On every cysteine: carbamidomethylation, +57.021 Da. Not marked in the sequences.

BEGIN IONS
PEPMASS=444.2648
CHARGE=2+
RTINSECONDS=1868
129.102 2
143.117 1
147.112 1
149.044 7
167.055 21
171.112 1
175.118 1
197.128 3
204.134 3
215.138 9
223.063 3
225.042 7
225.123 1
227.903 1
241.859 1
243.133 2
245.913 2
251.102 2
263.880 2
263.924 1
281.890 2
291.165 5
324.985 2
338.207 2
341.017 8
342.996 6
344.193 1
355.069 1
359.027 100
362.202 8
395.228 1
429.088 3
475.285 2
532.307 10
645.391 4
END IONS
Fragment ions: 129.102 = y1-H2O, 147.112 = y1, 204.134 = y2, 215.138 = a2, 225.123 = b2-H2O, 243.133 = b2, 291.165 = y3, 338.207 = b3-H2O, 344.193 = y4-H2O, 362.202 = y4, 395.228 = b4-H2O, 475.285 = y5, 532.307 = y6, 645.391 = y7
Possible identities:
1. ELLGIASGK (0.99)
Elemental formula: C39H70N10O13; Intensity explained: 23%; Observed mass: 886.515 Da; Residues the ladder does not order: E1-L2

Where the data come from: Proteins were digested with trypsin. Instrument: Q Exactive (fragmentation by HCD).